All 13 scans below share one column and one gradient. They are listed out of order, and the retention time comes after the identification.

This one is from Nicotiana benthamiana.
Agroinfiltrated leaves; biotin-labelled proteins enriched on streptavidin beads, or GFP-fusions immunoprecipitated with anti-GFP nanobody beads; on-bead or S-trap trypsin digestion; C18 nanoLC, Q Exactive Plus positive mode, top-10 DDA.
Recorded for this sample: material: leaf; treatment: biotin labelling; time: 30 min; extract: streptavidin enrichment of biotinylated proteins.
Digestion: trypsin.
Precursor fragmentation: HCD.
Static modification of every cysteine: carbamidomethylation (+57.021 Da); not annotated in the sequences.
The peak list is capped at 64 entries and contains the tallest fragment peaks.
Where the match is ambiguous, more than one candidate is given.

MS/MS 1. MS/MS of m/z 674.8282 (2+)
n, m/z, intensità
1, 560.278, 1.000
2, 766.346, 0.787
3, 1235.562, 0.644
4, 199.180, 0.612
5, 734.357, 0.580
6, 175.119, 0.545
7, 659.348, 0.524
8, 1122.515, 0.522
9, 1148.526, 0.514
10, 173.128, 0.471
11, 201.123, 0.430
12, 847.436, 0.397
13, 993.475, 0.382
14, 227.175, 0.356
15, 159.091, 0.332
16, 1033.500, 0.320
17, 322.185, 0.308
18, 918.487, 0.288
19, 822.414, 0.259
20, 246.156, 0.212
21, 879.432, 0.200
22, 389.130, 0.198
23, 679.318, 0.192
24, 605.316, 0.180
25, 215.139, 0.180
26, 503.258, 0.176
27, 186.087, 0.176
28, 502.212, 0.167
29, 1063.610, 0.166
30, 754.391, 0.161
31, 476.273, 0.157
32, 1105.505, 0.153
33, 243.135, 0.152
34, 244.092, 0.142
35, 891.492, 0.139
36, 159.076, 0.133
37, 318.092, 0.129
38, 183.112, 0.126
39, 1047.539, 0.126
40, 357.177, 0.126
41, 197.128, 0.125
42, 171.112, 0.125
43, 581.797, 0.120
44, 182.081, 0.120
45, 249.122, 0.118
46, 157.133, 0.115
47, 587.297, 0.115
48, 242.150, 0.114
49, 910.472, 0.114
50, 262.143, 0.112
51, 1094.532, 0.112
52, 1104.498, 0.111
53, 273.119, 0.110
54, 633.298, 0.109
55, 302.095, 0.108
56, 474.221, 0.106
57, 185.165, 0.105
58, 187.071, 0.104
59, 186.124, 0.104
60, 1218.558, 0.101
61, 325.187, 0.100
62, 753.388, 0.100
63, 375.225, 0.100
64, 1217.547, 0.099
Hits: {"LSDDAIEETLDK": 0.99}
Peak annotations: 173.128 (a2), 183.112 (b2-H2O), 201.123 (b2), 262.143 (y2), 318.092 (int. SDD), 375.225 (y3), 389.130 (int. SDDA), 474.221 (a5), 476.273 (y4), 502.212 (b5), 587.297 (y5-H2O), 605.316 (y5), 734.357 (y6), 847.436 (y7), 918.487 (y8), 1033.500 (y9), 1148.526 (y10), 1217.547 (y11-H2O), 1218.558 (y11-NH3), 1235.562 (y11)
Recorded at 27.6 min

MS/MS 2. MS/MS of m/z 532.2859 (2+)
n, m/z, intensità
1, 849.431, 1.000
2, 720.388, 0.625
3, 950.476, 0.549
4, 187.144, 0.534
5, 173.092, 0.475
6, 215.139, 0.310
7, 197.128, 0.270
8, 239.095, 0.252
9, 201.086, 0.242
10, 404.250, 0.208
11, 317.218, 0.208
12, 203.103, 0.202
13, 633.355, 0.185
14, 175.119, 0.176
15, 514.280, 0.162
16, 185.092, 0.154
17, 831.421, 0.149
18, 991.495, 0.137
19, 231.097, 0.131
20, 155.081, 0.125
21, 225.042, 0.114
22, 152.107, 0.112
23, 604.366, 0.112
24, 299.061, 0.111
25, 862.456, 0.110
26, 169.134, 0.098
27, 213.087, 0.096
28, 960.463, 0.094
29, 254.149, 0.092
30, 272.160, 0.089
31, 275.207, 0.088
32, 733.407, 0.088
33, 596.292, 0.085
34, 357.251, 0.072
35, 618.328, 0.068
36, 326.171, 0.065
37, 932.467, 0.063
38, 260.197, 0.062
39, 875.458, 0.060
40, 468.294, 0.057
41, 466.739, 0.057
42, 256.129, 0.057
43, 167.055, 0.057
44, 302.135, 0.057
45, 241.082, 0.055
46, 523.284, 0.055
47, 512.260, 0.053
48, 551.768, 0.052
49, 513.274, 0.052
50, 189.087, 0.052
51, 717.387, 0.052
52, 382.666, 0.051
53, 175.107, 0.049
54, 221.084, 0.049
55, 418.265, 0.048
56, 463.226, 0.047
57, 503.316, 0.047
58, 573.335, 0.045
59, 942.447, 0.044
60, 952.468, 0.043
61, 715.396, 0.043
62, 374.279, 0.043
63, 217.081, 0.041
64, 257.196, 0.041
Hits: {"LTESTQSGIK": 0.99}
Peak annotations: 187.144 (a2), 189.087 (int. ST), 197.128 (b2-H2O), 203.103 (int. TE-CO), 213.087 (int. TE-H2O), 215.139 (b2), 217.081 (int. ES), 231.097 (int. TE), 260.197 (y2), 317.218 (y3), 326.171 (b3-H2O), 404.250 (y4), 466.739 (y9-H2O^2), 523.284 (prec-H2O^2), 633.355 (y6), 720.388 (y7), 831.421 (y8-H2O), 849.431 (y8), 932.467 (y9-H2O), 950.476 (y9)
Probably mixed in: AETTAEEEETEVKK, charge 3, m/z 531.92; its peaks: 201.086 (b2), 275.207 (y2), 302.135 (b3), 503.316 (y4), 604.366 (y5), 733.407 (y6), 862.456 (y7), 991.495 (y8)
Recorded at 11.9 min

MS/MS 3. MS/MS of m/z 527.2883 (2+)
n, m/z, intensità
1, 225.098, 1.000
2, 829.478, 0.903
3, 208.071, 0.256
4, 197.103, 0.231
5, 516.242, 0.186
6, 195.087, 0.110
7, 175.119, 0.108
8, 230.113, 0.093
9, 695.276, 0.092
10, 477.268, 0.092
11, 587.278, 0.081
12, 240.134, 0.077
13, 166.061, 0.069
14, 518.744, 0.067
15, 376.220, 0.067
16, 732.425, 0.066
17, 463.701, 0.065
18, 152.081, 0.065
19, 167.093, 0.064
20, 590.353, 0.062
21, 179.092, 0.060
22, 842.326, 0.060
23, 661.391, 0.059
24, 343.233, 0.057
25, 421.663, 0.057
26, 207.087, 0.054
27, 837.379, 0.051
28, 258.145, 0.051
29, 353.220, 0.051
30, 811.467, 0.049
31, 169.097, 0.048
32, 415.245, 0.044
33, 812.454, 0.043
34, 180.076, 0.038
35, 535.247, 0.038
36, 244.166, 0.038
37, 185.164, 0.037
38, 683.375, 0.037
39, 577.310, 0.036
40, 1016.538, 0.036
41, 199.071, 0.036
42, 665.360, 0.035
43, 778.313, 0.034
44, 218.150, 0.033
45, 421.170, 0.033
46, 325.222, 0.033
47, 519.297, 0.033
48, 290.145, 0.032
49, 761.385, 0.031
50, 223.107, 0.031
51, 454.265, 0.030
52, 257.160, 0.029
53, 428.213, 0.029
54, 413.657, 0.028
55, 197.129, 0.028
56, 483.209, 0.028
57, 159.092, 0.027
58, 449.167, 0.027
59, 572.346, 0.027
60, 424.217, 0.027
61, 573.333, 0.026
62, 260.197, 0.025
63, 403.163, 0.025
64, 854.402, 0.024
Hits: {"SHPAALTTQK": 0.99}
Peak annotations: 169.097 (int. PA), 197.103 (a2), 207.087 (b2-H2O), 225.098 (b2), 230.113 (int. TQ), 240.134 (int. PAA), 257.160 (y2-H2O), 258.145 (y2-NH3), 353.220 (int. PAAL), 376.220 (y3), 415.245 (y8^2), 454.265 (int. PAALT), 477.268 (y4), 572.346 (y5-H2O), 577.310 (b6), 590.353 (y5), 661.391 (y6), 732.425 (y7), 811.467 (y8-H2O), 812.454 (y8-NH3), 829.478 (y8)
Recorded at 11.7 min

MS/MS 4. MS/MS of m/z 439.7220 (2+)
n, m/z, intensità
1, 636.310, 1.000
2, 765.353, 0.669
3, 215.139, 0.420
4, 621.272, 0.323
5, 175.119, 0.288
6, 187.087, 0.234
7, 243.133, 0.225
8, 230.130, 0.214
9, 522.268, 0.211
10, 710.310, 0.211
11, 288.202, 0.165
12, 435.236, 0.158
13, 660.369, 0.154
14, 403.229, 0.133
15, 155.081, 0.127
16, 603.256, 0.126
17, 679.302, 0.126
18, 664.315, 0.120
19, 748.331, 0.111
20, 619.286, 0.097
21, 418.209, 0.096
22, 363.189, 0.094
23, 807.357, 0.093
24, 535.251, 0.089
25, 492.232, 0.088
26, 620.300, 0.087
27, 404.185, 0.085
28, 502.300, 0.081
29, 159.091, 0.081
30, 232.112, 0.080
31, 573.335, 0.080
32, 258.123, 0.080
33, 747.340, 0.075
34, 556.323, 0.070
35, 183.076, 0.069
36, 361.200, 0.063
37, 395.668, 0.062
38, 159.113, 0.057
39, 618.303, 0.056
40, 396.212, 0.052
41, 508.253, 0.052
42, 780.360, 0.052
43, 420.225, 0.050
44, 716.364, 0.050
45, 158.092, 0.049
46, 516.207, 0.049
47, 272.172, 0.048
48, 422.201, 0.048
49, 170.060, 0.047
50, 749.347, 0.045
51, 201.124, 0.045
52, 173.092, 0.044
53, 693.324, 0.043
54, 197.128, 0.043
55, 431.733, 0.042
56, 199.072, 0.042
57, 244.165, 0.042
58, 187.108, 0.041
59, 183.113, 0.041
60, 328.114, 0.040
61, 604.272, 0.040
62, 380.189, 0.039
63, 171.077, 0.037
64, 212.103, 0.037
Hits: {"IENSPYR": 0.99}
Peak annotations: 158.092 (y1-NH3), 175.119 (y1), 215.139 (a2), 243.133 (b2), 418.209 (y3-NH3), 435.236 (y3), 522.268 (y4), 618.303 (y5-H2O), 619.286 (y5-NH3), 636.310 (y5), 747.340 (y6-H2O), 748.331 (y6-NH3), 765.353 (y6)
Recorded at 12.0 min

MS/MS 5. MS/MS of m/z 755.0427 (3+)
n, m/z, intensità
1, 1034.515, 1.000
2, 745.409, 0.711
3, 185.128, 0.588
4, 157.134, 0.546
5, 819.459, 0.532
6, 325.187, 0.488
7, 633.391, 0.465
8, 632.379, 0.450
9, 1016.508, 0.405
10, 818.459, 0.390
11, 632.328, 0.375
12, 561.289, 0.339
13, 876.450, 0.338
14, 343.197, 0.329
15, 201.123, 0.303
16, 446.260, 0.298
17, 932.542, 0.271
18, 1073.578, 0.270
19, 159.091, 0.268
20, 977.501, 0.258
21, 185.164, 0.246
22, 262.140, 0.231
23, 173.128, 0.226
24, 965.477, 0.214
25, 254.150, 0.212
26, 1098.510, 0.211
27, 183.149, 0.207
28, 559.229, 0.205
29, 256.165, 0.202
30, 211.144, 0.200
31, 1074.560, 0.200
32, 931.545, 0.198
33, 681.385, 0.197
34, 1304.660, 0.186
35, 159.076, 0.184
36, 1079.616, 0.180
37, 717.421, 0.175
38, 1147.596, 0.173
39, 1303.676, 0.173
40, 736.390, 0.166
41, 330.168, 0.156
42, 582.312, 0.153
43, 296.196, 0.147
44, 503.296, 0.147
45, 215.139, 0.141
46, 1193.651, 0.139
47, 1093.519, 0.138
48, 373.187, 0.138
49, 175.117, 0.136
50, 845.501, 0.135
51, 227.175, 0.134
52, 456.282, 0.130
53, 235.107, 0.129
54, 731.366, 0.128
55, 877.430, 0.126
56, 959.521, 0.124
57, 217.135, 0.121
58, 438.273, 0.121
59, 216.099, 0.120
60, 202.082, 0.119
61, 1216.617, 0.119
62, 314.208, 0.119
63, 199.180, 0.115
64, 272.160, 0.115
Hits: {"AIASISAGNDESIGTMIADAIDK": 0.99}
Peak annotations: 157.134 (a2), 159.076 (int. AS), 173.128 (int. SI-CO), 185.128 (b2), 201.123 (int. SI), 216.099 (int. SAG), 254.150 (int. IAS-H2O), 256.165 (b3), 262.140 (y2), 272.160 (int. IAS), 325.187 (b4-H2O), 330.168 (int. ESI), 343.197 (b4), 438.273 (b5-H2O), 446.260 (y4), 456.282 (b5), 561.289 (y5), 632.328 (y6), 731.366 (y22^3), 745.409 (y7), 876.450 (y8), 977.501 (y9), 1016.508 (y10-H2O), 1034.515 (y10), 1098.510 (b12-H2O), 1147.596 (y11), 1216.617 (y12-H2O)
Recorded at 46.0 min

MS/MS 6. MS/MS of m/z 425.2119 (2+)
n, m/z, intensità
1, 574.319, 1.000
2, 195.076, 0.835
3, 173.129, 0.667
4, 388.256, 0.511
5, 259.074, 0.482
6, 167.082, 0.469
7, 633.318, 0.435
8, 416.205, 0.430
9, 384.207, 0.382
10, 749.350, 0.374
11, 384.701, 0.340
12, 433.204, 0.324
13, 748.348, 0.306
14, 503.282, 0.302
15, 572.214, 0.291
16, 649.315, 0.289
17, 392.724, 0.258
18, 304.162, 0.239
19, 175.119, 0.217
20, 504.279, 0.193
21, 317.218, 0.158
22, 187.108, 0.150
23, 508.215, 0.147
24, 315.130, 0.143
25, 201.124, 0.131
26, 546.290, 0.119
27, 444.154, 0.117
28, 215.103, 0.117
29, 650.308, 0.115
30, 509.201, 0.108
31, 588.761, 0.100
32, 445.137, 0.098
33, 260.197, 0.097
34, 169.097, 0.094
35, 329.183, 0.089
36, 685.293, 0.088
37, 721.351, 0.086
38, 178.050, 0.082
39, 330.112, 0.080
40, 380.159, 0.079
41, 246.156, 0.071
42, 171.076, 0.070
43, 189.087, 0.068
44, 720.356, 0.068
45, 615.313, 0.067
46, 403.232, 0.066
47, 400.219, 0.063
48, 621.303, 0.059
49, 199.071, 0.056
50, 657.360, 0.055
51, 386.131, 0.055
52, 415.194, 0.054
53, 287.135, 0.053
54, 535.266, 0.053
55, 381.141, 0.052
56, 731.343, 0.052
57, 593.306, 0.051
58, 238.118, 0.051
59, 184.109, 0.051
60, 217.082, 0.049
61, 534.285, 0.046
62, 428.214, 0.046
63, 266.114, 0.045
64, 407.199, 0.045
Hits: {"QM[Oxidation]ADAGIK": 0.99}
Peak annotations: 259.074 (b2-NH3), 260.197 (y2), 315.130 (int. ADAG), 317.218 (y3), 330.112 (b3-NH3), 388.256 (y4), 416.205 (prec-H2O^2), 444.154 (b4-H2O), 445.137 (b4-NH3), 503.282 (y5), 572.214 (b6-H2O), 574.319 (y6), 657.360 (y7-CH4SO), 685.293 (b7-H2O), 721.351 (y7)
Probably mixed in: ESSLEER, charge 2, m/z 425.20; its peaks: 175.119 (y1), 217.082 (b2), 304.162 (y2), 433.204 (y3), 546.290 (y4), 633.318 (y5), 720.356 (y6)
Recorded at 10.5 min

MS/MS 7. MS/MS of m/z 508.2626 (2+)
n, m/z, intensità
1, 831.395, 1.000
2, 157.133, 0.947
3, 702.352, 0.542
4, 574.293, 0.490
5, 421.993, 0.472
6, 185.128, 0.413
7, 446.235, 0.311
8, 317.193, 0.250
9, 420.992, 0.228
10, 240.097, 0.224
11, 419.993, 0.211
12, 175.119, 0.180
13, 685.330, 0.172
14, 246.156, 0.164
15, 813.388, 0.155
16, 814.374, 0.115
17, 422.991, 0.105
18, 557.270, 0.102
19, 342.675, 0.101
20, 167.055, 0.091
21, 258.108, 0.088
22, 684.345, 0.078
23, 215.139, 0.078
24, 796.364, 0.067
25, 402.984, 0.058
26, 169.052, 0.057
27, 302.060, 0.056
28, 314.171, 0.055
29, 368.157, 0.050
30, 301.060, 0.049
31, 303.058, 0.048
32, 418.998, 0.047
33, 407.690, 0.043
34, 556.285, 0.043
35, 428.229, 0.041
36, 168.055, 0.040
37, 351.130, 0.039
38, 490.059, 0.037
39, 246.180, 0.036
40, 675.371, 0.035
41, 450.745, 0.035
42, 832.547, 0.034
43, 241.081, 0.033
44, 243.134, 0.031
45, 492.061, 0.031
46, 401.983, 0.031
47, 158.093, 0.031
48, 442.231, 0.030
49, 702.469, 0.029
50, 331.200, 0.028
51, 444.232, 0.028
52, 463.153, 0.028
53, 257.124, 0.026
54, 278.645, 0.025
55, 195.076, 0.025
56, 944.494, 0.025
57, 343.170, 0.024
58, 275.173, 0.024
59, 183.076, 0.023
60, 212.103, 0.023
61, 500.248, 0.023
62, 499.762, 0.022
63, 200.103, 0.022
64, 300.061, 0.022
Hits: {"ALEQQEAAR": 0.99}
Peak annotations: 157.133 (a2), 158.093 (y1-NH3), 175.119 (y1), 185.128 (b2), 215.139 (int. LE-CO), 240.097 (int. EQ-H2O), 243.134 (int. LE), 246.156 (y2), 257.124 (int. QQ), 258.108 (int. EQ), 278.645 (y5-H2O^2), 314.171 (b3), 317.193 (y3), 342.675 (y6-H2O^2), 343.170 (y6-NH3^2), 407.690 (y7-NH3^2), 428.229 (y4-H2O), 442.231 (b4), 446.235 (y4), 556.285 (y5-H2O), 557.270 (y5-NH3), 574.293 (y5), 684.345 (y6-H2O), 685.330 (y6-NH3), 702.352 (y6), 813.388 (y7-H2O), 814.374 (y7-NH3), 831.395 (y7)
Recorded at 10.9 min

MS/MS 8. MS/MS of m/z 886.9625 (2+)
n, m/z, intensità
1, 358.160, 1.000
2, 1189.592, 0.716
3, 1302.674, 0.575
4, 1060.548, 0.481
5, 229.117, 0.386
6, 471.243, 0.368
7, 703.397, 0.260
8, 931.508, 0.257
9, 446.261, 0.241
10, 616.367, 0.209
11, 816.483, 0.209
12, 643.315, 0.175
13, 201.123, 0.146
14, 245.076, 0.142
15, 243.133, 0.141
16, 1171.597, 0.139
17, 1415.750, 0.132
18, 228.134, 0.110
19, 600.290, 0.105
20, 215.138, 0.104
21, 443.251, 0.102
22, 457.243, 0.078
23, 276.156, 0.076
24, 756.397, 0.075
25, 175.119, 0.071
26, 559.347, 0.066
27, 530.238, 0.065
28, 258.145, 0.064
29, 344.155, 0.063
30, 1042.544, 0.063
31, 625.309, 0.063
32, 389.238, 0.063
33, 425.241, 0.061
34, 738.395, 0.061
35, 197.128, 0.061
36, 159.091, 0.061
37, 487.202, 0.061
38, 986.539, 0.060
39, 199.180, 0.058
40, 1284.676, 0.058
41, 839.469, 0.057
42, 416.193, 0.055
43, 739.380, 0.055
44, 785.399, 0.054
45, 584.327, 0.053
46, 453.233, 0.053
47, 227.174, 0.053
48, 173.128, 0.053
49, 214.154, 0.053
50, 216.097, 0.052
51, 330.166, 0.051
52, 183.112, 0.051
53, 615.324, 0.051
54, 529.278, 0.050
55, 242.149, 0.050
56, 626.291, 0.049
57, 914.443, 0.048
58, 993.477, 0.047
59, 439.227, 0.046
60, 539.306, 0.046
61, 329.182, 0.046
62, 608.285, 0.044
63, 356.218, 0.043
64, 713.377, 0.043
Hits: {"IDELLEEDLSGLGLEK": 0.99}
Peak annotations: 199.180 (int. LL-CO), 201.123 (a2), 215.138 (int. EL-CO), 227.174 (int. LL), 228.134 (int. GLG), 229.117 (b2), 243.133 (int. EL), 245.076 (int. DE), 258.145 (y2-H2O), 276.156 (y2), 330.166 (a3), 356.218 (int. ELL), 358.160 (b3), 389.238 (y3), 443.251 (a4), 446.261 (y4), 453.233 (b4-H2O), 471.243 (b4), 487.202 (int. LEED), 559.347 (y5), 584.327 (b5), 616.367 (y6), 703.397 (y7), 713.377 (b6), 816.483 (y8), 931.508 (y9), 1042.544 (y10-H2O), 1060.548 (y10), 1189.592 (y11), 1284.676 (y12-H2O), 1302.674 (y12), 1415.750 (y13)
Recorded at 43.5 min

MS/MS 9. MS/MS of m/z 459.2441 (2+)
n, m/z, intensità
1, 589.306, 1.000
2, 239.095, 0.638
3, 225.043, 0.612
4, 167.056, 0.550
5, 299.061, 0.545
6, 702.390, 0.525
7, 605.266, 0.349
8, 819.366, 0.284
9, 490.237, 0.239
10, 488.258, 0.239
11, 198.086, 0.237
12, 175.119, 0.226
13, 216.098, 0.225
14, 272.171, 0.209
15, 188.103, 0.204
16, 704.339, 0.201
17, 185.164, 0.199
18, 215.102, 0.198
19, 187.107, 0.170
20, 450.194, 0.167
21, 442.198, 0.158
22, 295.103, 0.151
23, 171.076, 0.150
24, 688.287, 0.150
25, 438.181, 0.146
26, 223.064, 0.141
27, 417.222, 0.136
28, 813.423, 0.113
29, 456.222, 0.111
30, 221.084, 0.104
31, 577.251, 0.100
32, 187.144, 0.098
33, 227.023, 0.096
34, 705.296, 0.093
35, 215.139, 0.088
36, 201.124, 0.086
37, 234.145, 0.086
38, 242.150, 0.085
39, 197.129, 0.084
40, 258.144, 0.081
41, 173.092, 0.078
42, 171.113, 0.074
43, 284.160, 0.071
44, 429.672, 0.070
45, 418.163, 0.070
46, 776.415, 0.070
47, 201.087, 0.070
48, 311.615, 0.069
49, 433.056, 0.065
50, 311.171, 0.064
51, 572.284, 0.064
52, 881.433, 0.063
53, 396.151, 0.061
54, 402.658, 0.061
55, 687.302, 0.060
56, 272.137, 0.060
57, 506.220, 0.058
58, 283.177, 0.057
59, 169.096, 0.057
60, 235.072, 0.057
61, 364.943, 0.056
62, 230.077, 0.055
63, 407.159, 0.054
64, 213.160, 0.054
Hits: {"NTITAQNR": 0.99}
Peak annotations: 175.119 (y1), 188.103 (a2), 198.086 (b2-H2O), 216.098 (b2), 272.137 (y2-NH3), 311.171 (b3-H2O), 417.222 (y3), 488.258 (y4), 572.284 (y5-NH3), 589.306 (y5), 702.390 (y6)
Recorded at 10.2 min

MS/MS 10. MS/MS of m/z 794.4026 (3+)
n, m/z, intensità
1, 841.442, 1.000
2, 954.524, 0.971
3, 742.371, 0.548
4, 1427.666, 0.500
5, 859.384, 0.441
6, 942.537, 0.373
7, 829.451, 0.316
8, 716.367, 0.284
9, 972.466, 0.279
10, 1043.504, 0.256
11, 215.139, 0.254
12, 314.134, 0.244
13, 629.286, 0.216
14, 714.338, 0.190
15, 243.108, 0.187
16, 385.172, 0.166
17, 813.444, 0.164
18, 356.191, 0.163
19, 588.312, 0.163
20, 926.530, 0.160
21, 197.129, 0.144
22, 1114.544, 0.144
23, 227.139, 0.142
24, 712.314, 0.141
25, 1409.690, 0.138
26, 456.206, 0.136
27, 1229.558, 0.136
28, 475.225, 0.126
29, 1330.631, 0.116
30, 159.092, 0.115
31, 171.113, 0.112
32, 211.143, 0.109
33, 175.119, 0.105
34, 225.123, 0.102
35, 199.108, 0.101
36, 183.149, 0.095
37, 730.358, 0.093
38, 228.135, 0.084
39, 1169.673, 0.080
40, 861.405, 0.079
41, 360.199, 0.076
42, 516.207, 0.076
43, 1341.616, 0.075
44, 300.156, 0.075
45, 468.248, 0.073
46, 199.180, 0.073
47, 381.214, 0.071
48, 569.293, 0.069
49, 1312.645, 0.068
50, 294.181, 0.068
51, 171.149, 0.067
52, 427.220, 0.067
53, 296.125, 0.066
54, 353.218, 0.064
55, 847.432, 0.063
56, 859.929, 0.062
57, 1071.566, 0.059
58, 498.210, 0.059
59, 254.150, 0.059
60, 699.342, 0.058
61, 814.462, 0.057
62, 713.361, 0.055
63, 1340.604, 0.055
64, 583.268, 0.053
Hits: {"RDEDLLVLPTDAALFEDSSFK": 0.99}
Peak annotations: 171.113 (int. PT-CO), 183.149 (int. LP-CO), 199.108 (int. PT), 211.143 (int. LP), 294.181 (y2), 296.125 (int. PTD-H2O), 314.134 (int. PTD), 381.214 (y3), 385.172 (int. PTDA), 427.220 (int. LPTD), 456.206 (int. PTDAA), 468.248 (y4), 516.207 (b4), 569.293 (int. PTDAAL), 583.268 (y5), 629.286 (b5), 712.314 (y6), 714.338 (y13^2), 742.371 (b6), 813.444 (a7), 841.442 (b7), 859.384 (y7), 926.530 (a8), 954.524 (b8), 972.466 (y8), 1043.504 (y9), 1114.544 (y10), 1229.558 (y11), 1427.666 (y13)
Recorded at 45.5 min

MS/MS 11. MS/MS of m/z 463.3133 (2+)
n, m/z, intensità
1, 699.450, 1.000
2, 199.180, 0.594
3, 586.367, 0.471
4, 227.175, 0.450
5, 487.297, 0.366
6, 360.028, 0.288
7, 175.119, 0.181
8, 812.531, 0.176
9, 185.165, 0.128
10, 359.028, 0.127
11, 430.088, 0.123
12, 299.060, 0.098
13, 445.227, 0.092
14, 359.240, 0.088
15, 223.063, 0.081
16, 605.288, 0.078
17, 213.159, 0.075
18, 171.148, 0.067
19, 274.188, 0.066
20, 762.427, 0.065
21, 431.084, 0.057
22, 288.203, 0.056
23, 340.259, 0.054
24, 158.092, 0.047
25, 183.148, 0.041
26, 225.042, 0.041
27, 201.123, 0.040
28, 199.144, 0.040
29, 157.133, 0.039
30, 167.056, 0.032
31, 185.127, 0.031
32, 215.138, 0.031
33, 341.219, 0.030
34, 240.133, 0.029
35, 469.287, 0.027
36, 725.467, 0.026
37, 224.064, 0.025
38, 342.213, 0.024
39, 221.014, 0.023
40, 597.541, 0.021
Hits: {"LLLVQALR": 0.99}
Peak annotations: 157.133 (int. AL-CO), 158.092 (y1-NH3), 175.119 (y1), 185.127 (int. AL), 185.165 (int. LV-CO), 199.180 (a2), 213.159 (int. LV), 227.175 (b2), 288.203 (y2), 340.259 (b3), 341.219 (int. LVQ), 342.213 (y3-NH3), 359.240 (y3), 469.287 (y4-H2O), 487.297 (y4), 586.367 (y5), 699.450 (y6), 812.531 (y7)
Recorded at 32.5 min

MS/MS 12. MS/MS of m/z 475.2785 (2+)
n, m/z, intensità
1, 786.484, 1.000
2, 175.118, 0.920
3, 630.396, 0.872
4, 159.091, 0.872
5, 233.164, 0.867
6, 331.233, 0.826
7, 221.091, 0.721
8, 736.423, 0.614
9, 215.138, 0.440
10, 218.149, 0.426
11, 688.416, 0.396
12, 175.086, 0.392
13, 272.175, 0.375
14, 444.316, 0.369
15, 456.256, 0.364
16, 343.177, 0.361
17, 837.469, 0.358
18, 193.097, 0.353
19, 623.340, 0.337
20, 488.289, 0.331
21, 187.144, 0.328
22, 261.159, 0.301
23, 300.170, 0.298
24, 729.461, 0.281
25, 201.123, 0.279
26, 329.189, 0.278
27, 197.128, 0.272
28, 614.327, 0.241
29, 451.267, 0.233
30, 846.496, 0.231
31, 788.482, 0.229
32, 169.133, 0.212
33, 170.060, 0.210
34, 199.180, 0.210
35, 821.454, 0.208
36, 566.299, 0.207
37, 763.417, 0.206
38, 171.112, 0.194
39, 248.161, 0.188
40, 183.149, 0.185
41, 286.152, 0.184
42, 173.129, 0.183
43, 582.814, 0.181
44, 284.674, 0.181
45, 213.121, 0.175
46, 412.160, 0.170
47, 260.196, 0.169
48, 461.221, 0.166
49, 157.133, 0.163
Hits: {"YGVWLLAK": 0.99}
Peak annotations: 159.091 (immonium W), 193.097 (a2), 201.123 (y2-NH3), 218.149 (y2), 221.091 (b2), 331.233 (y3), 343.177 (int. GVW), 444.316 (y4), 456.256 (int. GVWL), 630.396 (y5), 729.461 (y6), 786.484 (y7)
Recorded at 35.3 min

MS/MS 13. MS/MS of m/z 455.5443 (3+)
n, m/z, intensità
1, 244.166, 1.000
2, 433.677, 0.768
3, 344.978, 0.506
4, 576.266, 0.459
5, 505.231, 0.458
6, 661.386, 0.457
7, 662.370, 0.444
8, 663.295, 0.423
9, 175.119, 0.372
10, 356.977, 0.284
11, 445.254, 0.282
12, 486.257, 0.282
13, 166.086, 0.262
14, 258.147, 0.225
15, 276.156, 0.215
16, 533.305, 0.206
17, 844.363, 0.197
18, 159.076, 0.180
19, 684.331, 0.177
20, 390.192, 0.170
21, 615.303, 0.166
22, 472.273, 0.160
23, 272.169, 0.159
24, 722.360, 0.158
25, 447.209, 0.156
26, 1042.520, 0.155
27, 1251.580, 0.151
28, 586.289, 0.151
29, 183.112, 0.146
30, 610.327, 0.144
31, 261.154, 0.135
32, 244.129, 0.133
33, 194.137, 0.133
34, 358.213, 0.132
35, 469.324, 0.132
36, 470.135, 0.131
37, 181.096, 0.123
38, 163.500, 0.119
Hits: {"KDIEESSADNEK": 0.99}
Peak annotations: 244.129 (b2), 258.147 (y2-H2O), 276.156 (y2), 390.192 (y3), 486.257 (b4), 505.231 (y4), 576.266 (y5), 615.303 (b5), 663.295 (y6), 684.331 (b6-H2O)
Recorded at 10.2 min